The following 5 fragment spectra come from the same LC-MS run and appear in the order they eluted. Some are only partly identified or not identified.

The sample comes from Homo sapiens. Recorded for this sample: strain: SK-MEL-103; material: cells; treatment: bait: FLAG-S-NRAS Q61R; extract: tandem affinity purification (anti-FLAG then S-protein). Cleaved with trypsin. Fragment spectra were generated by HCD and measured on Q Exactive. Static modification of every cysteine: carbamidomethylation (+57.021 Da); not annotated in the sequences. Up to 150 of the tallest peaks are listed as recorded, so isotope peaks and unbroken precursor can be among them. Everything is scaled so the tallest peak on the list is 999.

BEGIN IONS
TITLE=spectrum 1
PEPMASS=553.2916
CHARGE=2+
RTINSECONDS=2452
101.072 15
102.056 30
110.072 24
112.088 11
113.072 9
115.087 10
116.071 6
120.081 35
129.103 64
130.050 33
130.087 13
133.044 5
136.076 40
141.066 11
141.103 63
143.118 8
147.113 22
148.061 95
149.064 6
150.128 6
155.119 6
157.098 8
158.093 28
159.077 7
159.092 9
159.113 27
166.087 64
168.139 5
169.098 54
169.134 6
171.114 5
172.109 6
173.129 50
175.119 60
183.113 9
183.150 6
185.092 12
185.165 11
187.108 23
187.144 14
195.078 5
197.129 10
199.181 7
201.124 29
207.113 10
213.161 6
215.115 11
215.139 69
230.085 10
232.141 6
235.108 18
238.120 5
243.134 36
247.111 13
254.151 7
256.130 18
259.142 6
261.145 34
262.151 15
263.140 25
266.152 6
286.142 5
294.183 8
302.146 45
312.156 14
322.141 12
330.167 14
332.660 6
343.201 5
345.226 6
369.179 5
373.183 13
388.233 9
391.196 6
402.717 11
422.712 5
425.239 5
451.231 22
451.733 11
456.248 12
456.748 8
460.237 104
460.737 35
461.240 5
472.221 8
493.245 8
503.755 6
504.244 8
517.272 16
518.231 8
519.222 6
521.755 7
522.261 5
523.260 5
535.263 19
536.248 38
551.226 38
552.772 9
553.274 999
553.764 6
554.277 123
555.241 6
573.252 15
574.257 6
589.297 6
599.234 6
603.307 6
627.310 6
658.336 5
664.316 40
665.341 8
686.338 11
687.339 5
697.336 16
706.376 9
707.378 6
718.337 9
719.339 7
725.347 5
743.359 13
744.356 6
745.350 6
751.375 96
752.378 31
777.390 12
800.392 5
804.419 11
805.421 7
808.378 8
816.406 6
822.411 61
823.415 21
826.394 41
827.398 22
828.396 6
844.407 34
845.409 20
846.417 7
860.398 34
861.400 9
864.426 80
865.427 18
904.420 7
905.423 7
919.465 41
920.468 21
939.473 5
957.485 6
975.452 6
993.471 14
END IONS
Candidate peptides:
#1 VSPASFENVR: 99%
Order not fixed by the main ion series: S5-F6, N8-V9
What each peak is:
* 175.12 = y1 +R
* 388.23 = y3 +NV
* 517.27 = y4 +E
* 751.38 = y6 +SF
* 822.41 = y7 +A
* 919.47 = y8 +P
* 460.24 = y8²⁺
* 503.76 = y9²⁺ +S
* 187.11 = b2 +VS
* 589.30 = b6
* 718.34 = b7 +E
* 158.09 = y1-NH3
* 451.23 = y8-H2O²⁺
* 169.10 = b2-H2O
* 266.15 = b3-H2O
* 159.11 = a2
* 238.12 = int(SPA-H2O)
* 256.13 = int(SPA)
* 102.06 = imm. E
* 112.09 = imm. R-NH3
* 120.08 = imm. F
* 451.73 = y8-H2O²⁺+i
* 460.74 = y8²⁺+i
* 461.24 = y8²⁺+2i
* 719.34 = b7+i
* 752.38 = y6+i
* 823.42 = y7+i
* 920.47 = y8+i

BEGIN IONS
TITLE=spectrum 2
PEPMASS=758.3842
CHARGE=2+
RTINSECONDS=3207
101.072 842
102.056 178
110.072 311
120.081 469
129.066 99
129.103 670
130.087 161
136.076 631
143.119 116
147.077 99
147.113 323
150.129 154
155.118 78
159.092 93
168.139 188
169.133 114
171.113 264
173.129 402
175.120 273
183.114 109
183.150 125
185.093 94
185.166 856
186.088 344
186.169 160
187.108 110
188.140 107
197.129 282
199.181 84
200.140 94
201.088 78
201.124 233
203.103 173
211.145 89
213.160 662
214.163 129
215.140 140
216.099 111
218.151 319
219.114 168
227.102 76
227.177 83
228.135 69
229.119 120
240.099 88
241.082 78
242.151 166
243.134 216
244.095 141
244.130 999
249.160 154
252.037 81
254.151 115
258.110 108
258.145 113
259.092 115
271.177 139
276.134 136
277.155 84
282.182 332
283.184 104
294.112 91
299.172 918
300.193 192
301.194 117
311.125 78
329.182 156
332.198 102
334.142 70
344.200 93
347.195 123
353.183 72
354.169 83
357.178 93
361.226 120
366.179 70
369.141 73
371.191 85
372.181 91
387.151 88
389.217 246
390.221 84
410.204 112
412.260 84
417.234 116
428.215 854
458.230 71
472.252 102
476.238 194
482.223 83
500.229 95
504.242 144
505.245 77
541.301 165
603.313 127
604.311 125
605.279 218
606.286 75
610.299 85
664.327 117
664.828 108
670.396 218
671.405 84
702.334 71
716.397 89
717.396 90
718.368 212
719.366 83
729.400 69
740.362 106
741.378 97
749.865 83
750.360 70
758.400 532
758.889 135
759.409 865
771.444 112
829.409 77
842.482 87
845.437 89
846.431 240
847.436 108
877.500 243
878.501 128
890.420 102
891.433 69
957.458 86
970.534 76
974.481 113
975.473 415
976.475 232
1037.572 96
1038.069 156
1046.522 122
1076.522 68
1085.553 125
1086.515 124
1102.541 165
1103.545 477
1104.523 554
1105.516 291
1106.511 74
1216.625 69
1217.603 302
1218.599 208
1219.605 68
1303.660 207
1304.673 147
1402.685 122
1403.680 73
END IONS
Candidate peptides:
#1 IGQLEEQLEQ[+0.9840]EAK: 99%
Source protein: Myosin-10 (MYH10, P35580)
Species: Homo sapiens
Order not fixed by the main ion series: none
What each peak is:
* 147.11 = y1 +K
* 218.15 = y2 +A
* 347.20 = y3 +E
* 476.24 = y4 +Q[+0.9840]
* 605.28 = y5 +E
* 718.37 = y6 +L
* 846.43 = y7 +Q
* 975.47 = y8 +E
* 1104.52 = y9 +E
* 1217.60 = y10 +L
* 1402.69 = y12 +GQ
* 171.11 = b2 +IG
* 299.17 = b3 +Q
* 412.26 = b4 +L
* 541.30 = b5 +E
* 129.10 = y1-H2O
* 130.09 = y1-NH3
* 200.14 = y2-H2O
* 201.12 = y2-NH3
* 329.18 = y3-H2O
* 458.23 = y4-H2O
* 829.41 = y7-NH3
* 957.46 = y8-H2O
* 1086.52 = y9-H2O
* 664.33 = y11-H2O²⁺
* 143.12 = a2
* 271.18 = a3
* 749.87 = parent-NH3²⁺
* 354.17 = int(LEE-H2O)
* 369.14 = int(EEQ-H2O)
* 372.18 = int(LEE)
* 387.15 = int(EEQ)
* 428.22 = int(GQLE)
* 101.07 = imm. Q
* 102.06 = imm. E
* 606.29 = y5+i
* 664.83 = y11-H2O²⁺+i
* 719.37 = y6+i
* 847.44 = y7+i
* 976.48 = y8+i
* 1218.60 = y10+i
* 1219.61 = y10+2i
* 1403.68 = y12+i

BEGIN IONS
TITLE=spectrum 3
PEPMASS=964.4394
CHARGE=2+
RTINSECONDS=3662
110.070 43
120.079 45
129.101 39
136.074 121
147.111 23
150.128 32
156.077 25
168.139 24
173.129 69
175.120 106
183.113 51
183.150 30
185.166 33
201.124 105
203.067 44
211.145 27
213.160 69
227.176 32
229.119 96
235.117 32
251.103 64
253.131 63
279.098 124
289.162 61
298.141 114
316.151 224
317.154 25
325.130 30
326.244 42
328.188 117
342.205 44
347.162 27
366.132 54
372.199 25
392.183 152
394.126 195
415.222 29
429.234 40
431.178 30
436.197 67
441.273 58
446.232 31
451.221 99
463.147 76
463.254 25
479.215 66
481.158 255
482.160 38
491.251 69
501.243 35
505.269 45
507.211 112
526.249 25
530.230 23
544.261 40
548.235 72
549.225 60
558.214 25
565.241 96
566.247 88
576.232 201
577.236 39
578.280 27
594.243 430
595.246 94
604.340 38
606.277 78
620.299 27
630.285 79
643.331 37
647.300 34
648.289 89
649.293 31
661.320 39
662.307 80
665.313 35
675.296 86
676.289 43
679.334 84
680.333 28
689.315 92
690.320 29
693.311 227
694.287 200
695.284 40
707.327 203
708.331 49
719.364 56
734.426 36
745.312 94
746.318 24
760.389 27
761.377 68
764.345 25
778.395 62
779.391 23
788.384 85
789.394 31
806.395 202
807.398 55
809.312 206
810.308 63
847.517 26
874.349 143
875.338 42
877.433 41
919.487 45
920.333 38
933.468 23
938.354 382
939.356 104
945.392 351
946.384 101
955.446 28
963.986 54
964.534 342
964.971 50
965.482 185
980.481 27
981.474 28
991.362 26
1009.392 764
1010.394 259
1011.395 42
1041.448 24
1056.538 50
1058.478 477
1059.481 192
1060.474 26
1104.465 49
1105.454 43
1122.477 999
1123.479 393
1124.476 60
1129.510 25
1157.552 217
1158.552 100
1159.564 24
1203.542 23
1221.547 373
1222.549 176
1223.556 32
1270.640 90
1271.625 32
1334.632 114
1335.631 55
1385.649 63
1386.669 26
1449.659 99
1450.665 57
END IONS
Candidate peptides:
#1 LSDYDLVLAEDEEM[+15.9949]NR: 99%
Order not fixed by the main ion series: L1-S2
What each peak is:
* 175.12 = y1 +R
* 289.16 = y2 +N
* 436.20 = y3 +M[+15.9949]
* 565.24 = y4 +E
* 694.29 = y5 +E
* 809.31 = y6 +D
* 938.35 = y7 +E
* 1009.39 = y8 +A
* 1122.48 = y9 +L
* 1221.55 = y10 +V
* 1334.63 = y11 +L
* 1449.66 = y12 +D
* 201.12 = b2 +LS
* 316.15 = b3 +D
* 479.22 = b4 +Y
* 594.24 = b5 +D
* 707.33 = b6 +L
* 806.40 = b7 +V
* 919.49 = b8 +L
* 372.20 = y3-CH4SO
* 501.24 = y4-CH4SO
* 630.29 = y5-CH4SO
* 745.31 = y6-CH4SO
* 945.39 = y8-CH4SO
* 1058.48 = y9-CH4SO
* 1104.47 = y9-H2O
* 1105.45 = y9-NH3
* 1157.55 = y10-CH4SO
* 1203.54 = y10-H2O
* 183.11 = b2-H2O
* 298.14 = b3-H2O
* 576.23 = b5-H2O
* 689.32 = b6-H2O
* 788.38 = b7-H2O
* 173.13 = a2
* 451.22 = a4
* 566.25 = a5
* 679.33 = a6
* 778.40 = a7
* 185.17 = int(LV-CO)
* 203.07 = int(SD)
* 213.16 = int(LV)
* 229.12 = int(DL)
* 251.10 = int(DY-CO)
* 279.10 = int(DY)
* 326.24 = int(LVL)
* 328.19 = int(DLV)
* 366.13 = int(SDY)
* 392.18 = int(YDL)
* 394.13 = int(DYD)
* 441.27 = int(DLVL)
* 481.16 = int(SDYD)
* 491.25 = int(YDLV)
* 507.21 = int(DYDL)
* 136.07 = imm. Y
* 317.15 = b3+i
* 482.16 = int(SDYD)+i
* 577.24 = b5-H2O+i
* 595.25 = b5+i
* 680.33 = a6+i
* 690.32 = b6-H2O+i
* 708.33 = b6+i
* 746.32 = y6-CH4SO+i
* 789.39 = b7-H2O+i
* 807.40 = b7+i
* 939.36 = y7+i
* 1010.39 = y8+i
* 1011.40 = y8+2i
* 1059.48 = y9-CH4SO+i
* 1123.48 = y9+i
* 1124.48 = y9+2i
* 1158.55 = y10-CH4SO+i
* 1159.56 = y10-CH4SO+2i
* 1222.55 = y10+i
* 1223.56 = y10+2i
* 1335.63 = y11+i
* 1450.67 = y12+i

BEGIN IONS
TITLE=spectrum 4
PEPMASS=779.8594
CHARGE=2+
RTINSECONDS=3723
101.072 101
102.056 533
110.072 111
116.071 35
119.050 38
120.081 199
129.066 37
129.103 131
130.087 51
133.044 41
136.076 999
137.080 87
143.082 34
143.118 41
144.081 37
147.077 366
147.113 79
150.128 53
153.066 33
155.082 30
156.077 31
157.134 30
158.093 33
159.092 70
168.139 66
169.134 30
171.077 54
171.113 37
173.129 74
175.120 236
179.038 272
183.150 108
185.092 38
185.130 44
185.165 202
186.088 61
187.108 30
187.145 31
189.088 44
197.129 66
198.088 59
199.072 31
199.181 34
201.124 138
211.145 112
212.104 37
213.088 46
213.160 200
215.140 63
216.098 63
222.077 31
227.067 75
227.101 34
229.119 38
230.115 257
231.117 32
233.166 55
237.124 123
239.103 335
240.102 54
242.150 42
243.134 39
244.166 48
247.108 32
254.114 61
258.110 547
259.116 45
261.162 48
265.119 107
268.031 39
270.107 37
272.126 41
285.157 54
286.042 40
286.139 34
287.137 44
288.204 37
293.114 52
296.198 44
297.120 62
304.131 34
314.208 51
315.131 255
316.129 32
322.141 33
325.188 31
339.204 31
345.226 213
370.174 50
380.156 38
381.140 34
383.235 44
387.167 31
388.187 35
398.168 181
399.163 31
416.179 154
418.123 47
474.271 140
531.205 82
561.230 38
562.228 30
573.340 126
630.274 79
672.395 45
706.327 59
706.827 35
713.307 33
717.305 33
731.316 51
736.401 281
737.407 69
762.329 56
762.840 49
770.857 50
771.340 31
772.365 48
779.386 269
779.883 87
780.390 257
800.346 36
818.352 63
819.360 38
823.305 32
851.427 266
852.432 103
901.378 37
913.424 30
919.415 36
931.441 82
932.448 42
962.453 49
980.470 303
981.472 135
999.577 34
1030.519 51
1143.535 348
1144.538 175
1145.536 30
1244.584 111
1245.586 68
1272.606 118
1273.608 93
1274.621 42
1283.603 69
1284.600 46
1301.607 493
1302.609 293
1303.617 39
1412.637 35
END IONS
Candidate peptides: no reliable match

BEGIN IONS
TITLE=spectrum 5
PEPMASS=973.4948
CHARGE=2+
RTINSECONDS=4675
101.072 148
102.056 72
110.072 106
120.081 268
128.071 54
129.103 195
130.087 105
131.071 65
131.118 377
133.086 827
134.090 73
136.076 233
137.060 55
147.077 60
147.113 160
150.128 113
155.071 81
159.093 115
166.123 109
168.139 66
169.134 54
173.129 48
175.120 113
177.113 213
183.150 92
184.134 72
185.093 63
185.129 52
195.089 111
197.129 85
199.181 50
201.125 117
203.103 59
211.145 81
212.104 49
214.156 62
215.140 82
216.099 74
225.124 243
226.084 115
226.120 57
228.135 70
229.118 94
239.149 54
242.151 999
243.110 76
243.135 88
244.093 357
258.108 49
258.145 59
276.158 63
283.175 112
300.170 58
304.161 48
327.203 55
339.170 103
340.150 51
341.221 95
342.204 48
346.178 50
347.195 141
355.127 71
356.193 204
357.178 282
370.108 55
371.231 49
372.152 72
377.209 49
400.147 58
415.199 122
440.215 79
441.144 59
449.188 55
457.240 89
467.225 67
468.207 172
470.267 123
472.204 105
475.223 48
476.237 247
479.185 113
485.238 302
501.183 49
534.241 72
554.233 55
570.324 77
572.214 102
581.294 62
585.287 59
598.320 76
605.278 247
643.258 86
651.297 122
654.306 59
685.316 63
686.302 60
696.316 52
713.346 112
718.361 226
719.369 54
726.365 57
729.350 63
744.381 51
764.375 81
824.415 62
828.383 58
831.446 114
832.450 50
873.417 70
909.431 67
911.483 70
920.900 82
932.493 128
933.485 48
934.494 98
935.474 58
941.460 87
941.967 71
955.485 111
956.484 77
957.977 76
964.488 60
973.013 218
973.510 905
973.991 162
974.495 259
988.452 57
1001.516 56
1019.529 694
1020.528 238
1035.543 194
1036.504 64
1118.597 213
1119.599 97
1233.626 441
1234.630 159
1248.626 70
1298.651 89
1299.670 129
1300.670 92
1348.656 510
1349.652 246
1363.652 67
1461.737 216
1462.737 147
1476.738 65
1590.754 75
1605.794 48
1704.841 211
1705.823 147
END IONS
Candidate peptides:
#1 LQNELDN[+0.9840]VSTLLEEAEK: 99%
Source protein: Myosin-10 (MYH10, P35580)
Species: Homo sapiens
Order not fixed by the main ion series: L1-Q2
What each peak is:
* 147.11 = y1 +K
* 276.16 = y2 +E
* 347.20 = y3 +A
* 476.24 = y4 +E
* 605.28 = y5 +E
* 718.36 = y6 +L
* 831.45 = y7 +L
* 932.49 = y8 +T
* 1019.53 = y9 +S
* 1118.60 = y10 +V
* 1233.63 = y11 +N[+0.9840]
* 1348.66 = y12 +D
* 1461.74 = y13 +L
* 1704.84 = y15 +NE
* 242.15 = b2 +LQ
* 356.19 = b3 +N
* 485.24 = b4 +E
* 598.32 = b5 +L
* 713.35 = b6 +D
* 828.38 = b7 +N[+0.9840]
* 129.10 = y1-H2O
* 130.09 = y1-NH3
* 258.15 = y2-H2O
* 1001.52 = y9-H2O
* 225.12 = b2-NH3
* 339.17 = b3-NH3
* 467.23 = b4-H2O
* 468.21 = b4-NH3
* 581.29 = b5-NH3
* 696.32 = b6-NH3
* 909.43 = b8-H2O
* 214.16 = a2
* 457.24 = a4
* 570.32 = a5
* 964.49 = parent-H2O²⁺
* 197.13 = int(TL-H2O)
* 201.13 = int(LD-CO)
* 215.14 = int(TL)
* 216.10 = int(NE-CO)
* 226.08 = int(NE-H2O)
* 229.12 = int(LD)
* 243.11 = int(QN)
* 243.14 = int(EL)
* 244.09 = int(NE)
* 357.18 = int(NEL)
* 372.15 = int(QNE)
* 472.20 = int(NELD)
* 101.07 = imm. Q
* 102.06 = imm. E
* 719.37 = y6+i
* 832.45 = y7+i
* 1020.53 = y9+i
* 1119.60 = y10+i
* 1234.63 = y11+i
* 1349.65 = y12+i
* 1462.74 = y13+i